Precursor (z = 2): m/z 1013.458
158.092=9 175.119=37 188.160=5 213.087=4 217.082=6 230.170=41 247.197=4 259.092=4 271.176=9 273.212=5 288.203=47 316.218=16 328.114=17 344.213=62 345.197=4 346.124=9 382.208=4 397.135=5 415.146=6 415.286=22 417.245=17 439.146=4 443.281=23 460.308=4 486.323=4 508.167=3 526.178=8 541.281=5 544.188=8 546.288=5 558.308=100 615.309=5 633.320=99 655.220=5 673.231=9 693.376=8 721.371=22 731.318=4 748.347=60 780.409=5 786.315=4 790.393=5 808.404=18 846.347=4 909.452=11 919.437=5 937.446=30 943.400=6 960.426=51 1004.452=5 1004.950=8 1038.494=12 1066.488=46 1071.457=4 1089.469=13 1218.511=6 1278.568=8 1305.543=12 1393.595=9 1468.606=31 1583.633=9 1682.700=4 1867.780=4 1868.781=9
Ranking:
#1 (tmt)-NVDYSEEPDDSEELR (99%)
Calculated mass: 2024.9014 Da | Explained intensity: 93% | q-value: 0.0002 | Protein match: folate gamma-glutamyl hydrolase (l(3)72Dr, Q9VV00) | Position in protein: 329-343 | Organism: Drosophila melanogaster
Fragment matches: 175.119 y1, 288.203 y2, 417.245 y3, 546.288 y4, 633.320 y5, 748.347 y6, 960.426 y8, 1089.469 y9, 1218.511 y10, 1305.543 y11, 1468.606 y12, 1583.633 y13, 1682.700 y14, 344.213 b1, 443.281 b2, 558.308 b3, 721.371 b4, 808.404 b5, 937.446 b6, 1066.488 b7, 1278.568 b9, 1393.595 b10, 158.092 y1-17, 271.176 y2-17, 615.309 y5-18, 731.318 y6-17, 846.347 y7-17, 943.400 y8-17, 1071.457 y9-18, 541.281 b3-17, 790.393 b5-18, 919.437 b6-18, 316.218 a1, 415.286 a2, 693.376 a4, 780.409 a5, 909.452 a6, 1038.494 a7, 1004.452 prec-18(2+), 1004.950 prec-17(2+), 213.087 int PD, 217.082 int SE, 259.092 int EE, 328.114 int PDD, 346.124 int SEE, 415.146 int PDDS, 544.188 int PDDSE, 673.231 int PDDSEE, 230.170 whole tag

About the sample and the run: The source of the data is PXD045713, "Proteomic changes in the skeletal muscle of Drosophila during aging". Biological source: Drosophila melanogaster. Sample conditions: run type: fraction series; strain: w1118; material: thorax (skeletal muscle), male; mixed conditions: age 1 week and 8 weeks; fraction: 12. Proteolytic enzyme: trypsin. Mass spectrometer: Orbitrap Fusion. Fragmentation method: HCD.